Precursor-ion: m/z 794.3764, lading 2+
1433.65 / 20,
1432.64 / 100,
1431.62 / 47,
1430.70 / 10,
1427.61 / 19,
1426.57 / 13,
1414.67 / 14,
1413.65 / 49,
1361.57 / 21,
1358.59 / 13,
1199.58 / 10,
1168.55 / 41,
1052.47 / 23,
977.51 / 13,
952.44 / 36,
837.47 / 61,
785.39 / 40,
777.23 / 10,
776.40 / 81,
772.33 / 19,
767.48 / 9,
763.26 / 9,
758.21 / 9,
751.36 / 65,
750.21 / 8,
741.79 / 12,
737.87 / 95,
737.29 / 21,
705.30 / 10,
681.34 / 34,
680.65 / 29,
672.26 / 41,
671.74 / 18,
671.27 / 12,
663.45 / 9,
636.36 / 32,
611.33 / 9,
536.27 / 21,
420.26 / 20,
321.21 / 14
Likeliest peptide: (tmtpro)-DTDDATEFVDR
Confidence: 0.99
Modified residues: a TMTpro tag on the N-terminus
Formula: C60[13C]7H103N15[15N]2O27
Calculated monoisotopic mass: 1586.7385 Da
Precursor mass error: -0.2 ppm
Explained intensity: 37%
Backbone bonds with an ion: 6 of 10
Protein: Nitroreductase domain-containing protein (KY5_6488, A0A291QJ25)
Residues the ladder does not order: T2-D3, A5-E7, V9-D10
Matched peaks:
536.27,y(4)
837.47,y(7)
952.44,y(8)
1168.55,y(10)
420.26,b(1)
636.36,b(3)
751.36,b(4)
1052.47,b(7)
1199.58,b(8)
1413.65,b(10)
785.39,precursor-H2O++
1414.67,b(10) M+1

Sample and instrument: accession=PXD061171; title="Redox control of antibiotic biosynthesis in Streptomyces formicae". Source organism: Streptomyces formicae. Recorded for this sample: material: whole-cell biomass; medium: SFM agar; time: 5 days growth. Protein digestion was performed with trypsin. Acquisition details: instrument Orbitrap Eclipse, fragmentation CID. Low-resolution MS/MS; allow 0.5 m/z on fragment masses.